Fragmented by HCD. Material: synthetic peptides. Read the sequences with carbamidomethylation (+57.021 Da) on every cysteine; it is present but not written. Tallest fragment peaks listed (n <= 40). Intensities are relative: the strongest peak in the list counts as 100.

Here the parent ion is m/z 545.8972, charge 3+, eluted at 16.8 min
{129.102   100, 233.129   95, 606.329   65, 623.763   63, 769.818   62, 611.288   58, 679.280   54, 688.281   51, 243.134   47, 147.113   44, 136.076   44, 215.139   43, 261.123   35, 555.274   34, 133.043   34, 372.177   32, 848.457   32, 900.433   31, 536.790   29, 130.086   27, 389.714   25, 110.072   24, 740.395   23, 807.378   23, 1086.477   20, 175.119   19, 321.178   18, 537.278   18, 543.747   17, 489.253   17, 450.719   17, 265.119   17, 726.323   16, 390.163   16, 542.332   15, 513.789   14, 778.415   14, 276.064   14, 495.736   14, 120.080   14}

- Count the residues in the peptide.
  Its length is 14 residues.

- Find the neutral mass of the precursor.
  1634.670 Da. Working: subtract the proton mass 1.00728 from the m/z, then multiply by 3.

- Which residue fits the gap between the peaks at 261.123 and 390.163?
  For a gap of 129.040, the match is glutamate (E), with residue mass 129.043.

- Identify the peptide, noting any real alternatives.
  PYECGECGKSFSSK
How sure: very high
Alternatives: n/a

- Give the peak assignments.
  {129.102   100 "y1-H2O", 233.129   95 "a2", 606.329   65 "n/a", 623.763   63 "y11++", 769.818   62 "y13++", 611.288   58 "n/a", 679.280   54 "y12-H2O++", 688.281   51 "y12++", 243.134   47 "n/a", 147.113   44 "y1", 136.076   44 "immonium Y", 215.139   43 "n/a", 261.123   35 "b2", 555.274   34 "y5", 133.043   34 "immonium C(cam)", 372.177   32 "n/a", 848.457   32 "n/a", 900.433   31 "y8", 536.790   29 "n/a", 130.086   27 "y1-NH3", 389.714   25 "n/a", 110.072   24 "n/a", 740.395   23 "y7", 807.378   23 "n/a", 1086.477   20 "y10", 175.119   19 "n/a", 321.178   18 "y3", 537.278   18 "n/a", 543.747   17 "y10++", 489.253   17 "n/a", 450.719   17 "y8++", 265.119   17 "n/a", 726.323   16 "n/a", 390.163   16 "b3", 542.332   15 "n/a", 513.789   14 "n/a", 778.415   14 "n/a", 276.064   14 "n/a", 495.736   14 "n/a", 120.080   14 "immonium F"}

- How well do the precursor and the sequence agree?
  Referenced to the computed m/z of 545.8974, the error is -0.4 ppm.

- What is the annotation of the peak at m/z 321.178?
  It is y3 at m/z 321.178: the last 3 residues (SSK), charge 1+.